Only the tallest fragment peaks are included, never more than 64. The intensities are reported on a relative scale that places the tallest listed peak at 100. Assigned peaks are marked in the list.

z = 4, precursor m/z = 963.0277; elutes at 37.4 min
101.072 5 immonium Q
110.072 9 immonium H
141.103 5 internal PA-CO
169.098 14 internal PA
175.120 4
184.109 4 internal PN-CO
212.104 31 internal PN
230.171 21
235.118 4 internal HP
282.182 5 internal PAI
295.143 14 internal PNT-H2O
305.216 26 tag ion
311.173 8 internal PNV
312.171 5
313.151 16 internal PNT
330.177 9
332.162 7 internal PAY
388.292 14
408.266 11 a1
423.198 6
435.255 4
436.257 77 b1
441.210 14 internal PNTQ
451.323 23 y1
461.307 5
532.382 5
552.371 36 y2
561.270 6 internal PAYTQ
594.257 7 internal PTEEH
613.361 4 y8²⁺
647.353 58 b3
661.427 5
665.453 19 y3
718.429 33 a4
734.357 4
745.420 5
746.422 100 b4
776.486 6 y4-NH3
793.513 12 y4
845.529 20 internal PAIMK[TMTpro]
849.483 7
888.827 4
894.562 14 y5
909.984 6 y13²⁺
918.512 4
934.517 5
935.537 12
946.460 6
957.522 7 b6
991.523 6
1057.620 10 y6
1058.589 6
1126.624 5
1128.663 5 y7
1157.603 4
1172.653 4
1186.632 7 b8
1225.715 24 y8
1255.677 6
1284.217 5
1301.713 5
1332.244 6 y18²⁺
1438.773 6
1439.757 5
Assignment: [TMTpro]-MPNVPNTQPAIMK[TMTpro]PTEEHPAYTQITK[TMTpro]
How sure: 99%
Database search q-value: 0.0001
From protein: Secretory carrier-associated membrane protein 1 (Scamp1, Q8K021)
Position in protein: 53-78
Protein's organism: Mus musculus

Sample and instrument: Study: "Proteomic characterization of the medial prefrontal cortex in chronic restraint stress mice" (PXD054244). Sample from Mus musculus. Digest: trypsin. The mass spectrometer used for acquisition was Orbitrap Fusion Lumos.